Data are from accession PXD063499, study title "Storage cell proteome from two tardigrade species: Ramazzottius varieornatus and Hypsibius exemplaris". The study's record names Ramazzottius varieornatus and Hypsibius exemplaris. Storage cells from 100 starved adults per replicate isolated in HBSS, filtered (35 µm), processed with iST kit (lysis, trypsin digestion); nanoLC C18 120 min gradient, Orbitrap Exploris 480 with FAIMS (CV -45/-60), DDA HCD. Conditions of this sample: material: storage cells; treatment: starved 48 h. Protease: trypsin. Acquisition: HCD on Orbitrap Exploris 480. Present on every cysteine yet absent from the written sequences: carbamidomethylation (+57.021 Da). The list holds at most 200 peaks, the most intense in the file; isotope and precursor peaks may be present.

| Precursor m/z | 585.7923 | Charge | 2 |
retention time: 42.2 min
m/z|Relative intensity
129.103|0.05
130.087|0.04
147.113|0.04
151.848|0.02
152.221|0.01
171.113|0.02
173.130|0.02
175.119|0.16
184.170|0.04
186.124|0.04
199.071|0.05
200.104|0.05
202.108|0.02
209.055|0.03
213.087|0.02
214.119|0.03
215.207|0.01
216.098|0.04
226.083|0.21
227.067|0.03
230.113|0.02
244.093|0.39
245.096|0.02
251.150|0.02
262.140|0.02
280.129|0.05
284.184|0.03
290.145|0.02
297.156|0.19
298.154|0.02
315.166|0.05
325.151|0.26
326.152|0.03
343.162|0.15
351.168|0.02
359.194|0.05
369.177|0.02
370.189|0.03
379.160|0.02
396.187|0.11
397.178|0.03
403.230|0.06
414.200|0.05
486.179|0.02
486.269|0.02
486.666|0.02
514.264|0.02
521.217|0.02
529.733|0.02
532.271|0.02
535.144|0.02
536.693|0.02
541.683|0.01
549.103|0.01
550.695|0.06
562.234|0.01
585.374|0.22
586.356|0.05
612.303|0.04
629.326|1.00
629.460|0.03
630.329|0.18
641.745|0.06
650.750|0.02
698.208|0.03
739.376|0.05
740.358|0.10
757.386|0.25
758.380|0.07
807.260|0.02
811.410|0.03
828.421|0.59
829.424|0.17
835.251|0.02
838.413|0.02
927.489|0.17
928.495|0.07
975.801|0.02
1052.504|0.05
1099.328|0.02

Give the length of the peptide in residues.
Its length is 10 residues.

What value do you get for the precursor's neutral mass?
The expression (m/z − 1.00728) × 2 evaluates to 1169.570 Da.

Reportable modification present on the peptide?
No.

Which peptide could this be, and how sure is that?
ENVAQPELDR
Chance of being right: 0.99

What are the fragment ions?
171.11 -> int. VA, 175.12 -> y1, 186.12 -> int. NV-CO, 200.10 -> int. AQ, 214.12 -> int. NV, 216.10 -> a2, 226.08 -> b2-H2O, 227.07 -> b2-NH3, 244.09 -> b2, 245.10 -> b2 13C, 290.15 -> y2, 297.16 -> int. AQP, 315.17 -> y5^2+, 325.15 -> b3-H2O, 326.15 -> b3-H2O 13C, 343.16 -> b3, 370.19 -> y6-H2O^2+, 396.19 -> b4-H2O, 403.23 -> y3, 414.20 -> b4, 514.26 -> y4-H2O, 532.27 -> y4, 612.30 -> y5-NH3, 629.33 -> y5, 630.33 -> y5 13C, 739.38 -> y6-H2O, 740.36 -> y6-NH3, 757.39 -> y6, 828.42 -> y7, 829.42 -> y7 13C, 927.49 -> y8, 928.50 -> y8 13C